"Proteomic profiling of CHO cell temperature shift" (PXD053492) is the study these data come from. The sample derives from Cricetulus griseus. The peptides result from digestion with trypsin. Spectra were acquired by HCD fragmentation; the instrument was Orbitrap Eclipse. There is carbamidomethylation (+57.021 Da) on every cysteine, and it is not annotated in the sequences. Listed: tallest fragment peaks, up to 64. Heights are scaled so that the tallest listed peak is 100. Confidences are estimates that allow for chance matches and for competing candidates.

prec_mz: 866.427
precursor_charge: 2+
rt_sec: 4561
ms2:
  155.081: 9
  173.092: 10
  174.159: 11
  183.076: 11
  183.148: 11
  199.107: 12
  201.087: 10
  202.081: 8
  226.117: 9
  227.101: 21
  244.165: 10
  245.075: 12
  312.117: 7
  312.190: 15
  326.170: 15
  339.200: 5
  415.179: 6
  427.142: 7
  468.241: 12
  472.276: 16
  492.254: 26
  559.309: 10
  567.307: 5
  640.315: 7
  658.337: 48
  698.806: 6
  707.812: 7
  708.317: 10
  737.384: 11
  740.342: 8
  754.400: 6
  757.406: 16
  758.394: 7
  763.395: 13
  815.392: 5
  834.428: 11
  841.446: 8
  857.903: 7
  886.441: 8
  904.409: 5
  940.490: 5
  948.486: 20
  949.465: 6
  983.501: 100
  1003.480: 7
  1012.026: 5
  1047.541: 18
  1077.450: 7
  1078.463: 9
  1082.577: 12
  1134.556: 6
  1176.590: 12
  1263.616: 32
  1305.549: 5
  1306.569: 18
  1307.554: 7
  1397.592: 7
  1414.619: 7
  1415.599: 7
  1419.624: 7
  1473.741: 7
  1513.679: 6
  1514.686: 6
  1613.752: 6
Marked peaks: 472.276 [y4], 559.309 [y5 +S], 763.395 [y7 +GF], 834.428 [y8 +A], 948.486 [y9 +N], 1047.541 [y10 +V], 1176.590 [y11 +E], 1263.616 [y12 +S], 1473.741 [y14 +PI], 737.384 [y14(2+)], 202.081 [b2 +NS], 857.903 [precursor-17(2+)], 326.170 [PEV internal]
Top hit: NSGPISEVNAGFSPEVK - 99%
Molecular formula: C75H118N20O27 | Theoretical neutral mass: 1730.8475 Da | Observed mass: 1730.839 Da
Probable co-eluting peptide: EAEDESGTKPQLEVVPEVPTDTPK/3 at m/z 865.76, with 201.087 [b2], 244.165 [y2], 658.337 [y6], 757.406 [y7], 983.501 [y9], 1414.619 [b13]